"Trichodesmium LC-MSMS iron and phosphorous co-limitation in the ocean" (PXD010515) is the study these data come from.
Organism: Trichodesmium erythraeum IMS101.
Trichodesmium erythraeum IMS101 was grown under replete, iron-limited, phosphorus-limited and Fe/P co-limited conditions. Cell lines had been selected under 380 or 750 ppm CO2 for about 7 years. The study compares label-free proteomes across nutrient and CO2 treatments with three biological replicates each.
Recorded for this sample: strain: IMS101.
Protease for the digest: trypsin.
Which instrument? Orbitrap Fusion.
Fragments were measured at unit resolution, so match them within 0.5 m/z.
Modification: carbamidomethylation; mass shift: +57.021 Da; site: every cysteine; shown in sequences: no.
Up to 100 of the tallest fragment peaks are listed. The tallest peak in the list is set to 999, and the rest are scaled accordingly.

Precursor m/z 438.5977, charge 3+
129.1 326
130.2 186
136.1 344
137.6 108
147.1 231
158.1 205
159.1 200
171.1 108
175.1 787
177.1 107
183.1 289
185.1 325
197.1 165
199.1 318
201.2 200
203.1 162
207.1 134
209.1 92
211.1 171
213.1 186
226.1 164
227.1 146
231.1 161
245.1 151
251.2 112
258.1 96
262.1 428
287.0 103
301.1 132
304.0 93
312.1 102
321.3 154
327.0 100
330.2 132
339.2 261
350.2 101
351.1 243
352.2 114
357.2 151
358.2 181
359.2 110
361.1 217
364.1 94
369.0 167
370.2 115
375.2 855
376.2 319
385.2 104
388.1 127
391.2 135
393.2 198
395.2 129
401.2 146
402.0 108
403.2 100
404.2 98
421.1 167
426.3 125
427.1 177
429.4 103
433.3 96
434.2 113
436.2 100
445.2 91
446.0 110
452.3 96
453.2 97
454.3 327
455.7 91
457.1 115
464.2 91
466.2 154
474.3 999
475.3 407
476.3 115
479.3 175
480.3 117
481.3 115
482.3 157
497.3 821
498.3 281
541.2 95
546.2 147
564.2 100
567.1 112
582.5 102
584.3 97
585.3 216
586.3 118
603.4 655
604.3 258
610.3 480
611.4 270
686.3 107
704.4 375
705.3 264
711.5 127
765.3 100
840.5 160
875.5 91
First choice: KPLSAITEVISR
Estimated confidence: confident, 99%
Also possible: none
Molecular formula: C58H104N16O18; Monoisotopic mass: 1312.7715 Da; Precursor mass error: -0.1 ppm; Explained intensity: 41%; Cleavages seen: 10 of 11; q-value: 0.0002; Species: Trichodesmium erythraeum; Measured neutral mass: 1312.771 Da
Assigned peaks:
158.1: y1-17
175.1: y1
209.1: b2-17
226.1: b2
245.1: y2-17
262.1: y2
339.2: b3
357.2: y3-18
358.2: y3-17
375.2: y3
426.3: b4
474.3: y4
475.3: y4 isotope
479.3: b5-18 or y9-18^2+
497.3: b5
498.3: b5 isotope
603.4: y5
604.3: y5 isotope
610.3: b6
704.4: y6
711.5: b7
840.5: b8